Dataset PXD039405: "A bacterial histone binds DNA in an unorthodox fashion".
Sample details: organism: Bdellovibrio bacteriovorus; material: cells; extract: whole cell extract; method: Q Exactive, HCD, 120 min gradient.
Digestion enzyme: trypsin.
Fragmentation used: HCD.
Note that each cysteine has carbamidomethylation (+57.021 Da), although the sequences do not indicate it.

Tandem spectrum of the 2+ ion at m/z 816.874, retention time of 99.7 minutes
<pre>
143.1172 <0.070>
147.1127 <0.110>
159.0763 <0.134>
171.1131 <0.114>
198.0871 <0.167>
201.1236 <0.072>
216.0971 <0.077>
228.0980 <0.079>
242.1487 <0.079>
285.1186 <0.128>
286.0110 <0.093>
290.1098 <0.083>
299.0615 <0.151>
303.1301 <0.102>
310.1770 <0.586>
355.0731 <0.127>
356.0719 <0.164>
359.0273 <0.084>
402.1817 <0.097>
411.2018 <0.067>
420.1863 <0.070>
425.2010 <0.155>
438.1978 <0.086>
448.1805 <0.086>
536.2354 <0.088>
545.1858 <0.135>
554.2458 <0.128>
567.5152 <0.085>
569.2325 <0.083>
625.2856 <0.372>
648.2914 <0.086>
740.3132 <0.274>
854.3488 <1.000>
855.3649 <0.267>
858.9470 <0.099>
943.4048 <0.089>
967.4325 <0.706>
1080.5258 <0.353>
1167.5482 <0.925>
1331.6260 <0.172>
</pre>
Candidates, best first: {"GTGSYSLLNDAEDYK": "confident, 99%"}
Mods: none
Formula: C70H105N17O28
Species: Bdellovibrio bacteriovorus
Observed mass: 1631.733 Da
Peak labels:
m/z 147.1127: y1
m/z 310.1770: y2
m/z 425.2010: y3
m/z 554.2458: y4
m/z 625.2856: y5
m/z 740.3132: y6
m/z 854.3488: y7
m/z 967.4325: y8
m/z 1080.5258: y9
m/z 1167.5482: y10
m/z 159.0763: b2
m/z 216.0971: b3
m/z 303.1301: b4
m/z 536.2354: y4-H2O
m/z 198.0871: b3-H2O
m/z 285.1186: b4-H2O
m/z 448.1805: b5-H2O
m/z 648.2914: b7-H2O
m/z 201.1236: int. SL